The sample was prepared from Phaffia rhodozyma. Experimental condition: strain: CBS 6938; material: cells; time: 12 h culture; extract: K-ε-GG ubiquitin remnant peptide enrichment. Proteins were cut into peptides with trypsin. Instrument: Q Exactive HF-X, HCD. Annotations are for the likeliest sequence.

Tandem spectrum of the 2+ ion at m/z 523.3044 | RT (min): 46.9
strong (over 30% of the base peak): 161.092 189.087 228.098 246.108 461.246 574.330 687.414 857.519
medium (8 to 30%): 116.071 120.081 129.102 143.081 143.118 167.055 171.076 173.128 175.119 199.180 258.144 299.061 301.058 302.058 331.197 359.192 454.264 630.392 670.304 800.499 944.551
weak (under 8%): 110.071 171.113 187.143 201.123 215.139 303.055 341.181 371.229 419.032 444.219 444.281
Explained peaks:
mz,ion
175.119,y1 +R
461.246,y4 +NTA
574.330,y5 +I
687.414,y6 +L
800.499,y7 +L
857.519,y8 +G
944.551,y9 +S
189.087,b2 +TS
246.108,b3 +G
359.192,b4 +L
444.219,y4-NH3
171.076,b2-H2O
228.098,b3-H2O
341.181,b4-H2O
454.264,b5-H2O
161.092,a2
331.197,a4
143.118,internal GL-CO
171.113,internal GL
258.144,internal SGL
371.229,internal SGLL
Call: TSGLLINTAR (prob. 0.99)
PTMs: none
Molecular formula: C44H80N14O15
Calculated mass: 1044.5928 Da
Bonds covered: 7 of 9
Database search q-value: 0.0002
Neutral mass: 1044.594 Da
Stretches of unproven order: N7-A9